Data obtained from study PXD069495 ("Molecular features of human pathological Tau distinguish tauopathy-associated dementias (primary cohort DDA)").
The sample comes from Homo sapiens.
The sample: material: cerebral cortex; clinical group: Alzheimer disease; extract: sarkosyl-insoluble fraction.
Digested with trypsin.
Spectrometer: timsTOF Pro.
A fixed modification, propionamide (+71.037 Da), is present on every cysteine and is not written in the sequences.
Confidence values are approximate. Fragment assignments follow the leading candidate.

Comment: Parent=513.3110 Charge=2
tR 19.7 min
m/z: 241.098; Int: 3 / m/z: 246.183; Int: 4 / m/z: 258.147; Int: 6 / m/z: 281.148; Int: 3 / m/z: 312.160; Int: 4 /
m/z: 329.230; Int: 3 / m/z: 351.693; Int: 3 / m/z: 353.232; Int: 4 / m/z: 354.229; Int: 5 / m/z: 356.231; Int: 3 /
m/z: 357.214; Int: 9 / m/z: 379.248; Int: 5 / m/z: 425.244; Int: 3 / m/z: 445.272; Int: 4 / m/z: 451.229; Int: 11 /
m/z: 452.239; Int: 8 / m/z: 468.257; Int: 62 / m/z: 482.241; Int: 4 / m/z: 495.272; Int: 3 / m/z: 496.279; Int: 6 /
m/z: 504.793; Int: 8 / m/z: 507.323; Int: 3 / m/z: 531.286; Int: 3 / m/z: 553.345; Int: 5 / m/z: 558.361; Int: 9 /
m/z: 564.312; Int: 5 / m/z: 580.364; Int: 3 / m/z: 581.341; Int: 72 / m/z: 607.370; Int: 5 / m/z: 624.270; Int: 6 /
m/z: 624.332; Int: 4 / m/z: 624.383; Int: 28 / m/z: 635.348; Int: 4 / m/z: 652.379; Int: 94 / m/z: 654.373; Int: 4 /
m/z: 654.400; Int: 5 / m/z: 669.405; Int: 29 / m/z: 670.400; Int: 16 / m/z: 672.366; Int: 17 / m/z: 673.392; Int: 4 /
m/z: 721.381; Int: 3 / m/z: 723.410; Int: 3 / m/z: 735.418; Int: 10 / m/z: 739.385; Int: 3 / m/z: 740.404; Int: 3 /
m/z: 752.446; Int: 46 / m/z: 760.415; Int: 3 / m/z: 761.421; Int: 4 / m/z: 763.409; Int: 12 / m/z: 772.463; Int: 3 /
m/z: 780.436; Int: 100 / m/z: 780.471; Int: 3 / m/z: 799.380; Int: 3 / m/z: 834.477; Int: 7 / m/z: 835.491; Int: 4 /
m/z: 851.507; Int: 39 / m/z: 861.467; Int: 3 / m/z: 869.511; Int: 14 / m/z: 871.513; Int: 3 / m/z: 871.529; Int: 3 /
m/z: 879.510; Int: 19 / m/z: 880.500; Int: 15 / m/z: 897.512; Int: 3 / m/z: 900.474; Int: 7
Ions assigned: 246.183 (y2), 353.232 (b3), 356.231 (y3-H2O), 357.214 (y3-NH3), 445.272 (y4), 451.229 (b4-NH3), 468.257 (b4), 496.279 (internal PVDLA), 504.793 (parent-NH3++), 553.345 (a5), 558.361 (y5), 564.312 (b5-NH3), 581.341 (b5), 624.332 (internal PVDLAQ), 624.383 (a6), 635.348 (b6-NH3), 652.379 (b6), 673.392 (y6), 752.446 (a7), 763.409 (b7-NH3), 772.463 (y7), 780.436 (b7), 851.507 (y8-H2O), 869.511 (y8), 879.510 (b8)
Candidates:
1. RPVDLAQVK 99%
Mass error: +4.4 ppm; Backbone bonds with an ion: 8 of 8; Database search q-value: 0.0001; Precursor neutral mass: 1024.607 Da